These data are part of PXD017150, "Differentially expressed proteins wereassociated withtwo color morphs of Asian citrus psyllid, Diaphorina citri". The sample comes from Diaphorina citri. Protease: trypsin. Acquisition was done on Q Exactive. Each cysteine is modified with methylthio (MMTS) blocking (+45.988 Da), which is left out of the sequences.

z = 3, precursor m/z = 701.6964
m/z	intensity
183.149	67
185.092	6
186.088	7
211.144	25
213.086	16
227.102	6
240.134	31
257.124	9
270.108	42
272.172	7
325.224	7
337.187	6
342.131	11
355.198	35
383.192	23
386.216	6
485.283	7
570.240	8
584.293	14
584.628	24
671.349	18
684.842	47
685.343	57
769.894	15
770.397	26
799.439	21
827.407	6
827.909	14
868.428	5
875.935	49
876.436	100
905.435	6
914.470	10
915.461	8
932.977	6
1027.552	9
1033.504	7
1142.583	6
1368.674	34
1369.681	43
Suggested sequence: AAPLPDGLPEDIDKGEVNPR
Probability: 99%
PTMs: none; Formula: C91H147N25O32; Backbone bonds with an ion: 13 of 19; From protein: Translation elongation factor 2 (LOC103518196, A0A1S3DI48); Location: 587-606; Species: Diaphorina citri; Neutral mass: 2102.067 Da
Peak assignments: y16²⁺ 13C 876.436 | y12²⁺ 13C 685.343 | y16²⁺ 875.935 | y12²⁺ 684.842 | y12 13C 1369.681 | internal PDG 270.108 | y12 1368.674 | b3 240.134 | y14²⁺ 13C 770.397 | internal LPDG 383.192 | y7 799.439 | y6 671.349 | y14²⁺ 769.894 | internal PED 342.131 | y8 914.470 | y9 1027.552 | internal PEDID 570.240 | y2 272.172 | y4 485.283 | y15²⁺ 827.407 | y3 386.216 | y10 1142.583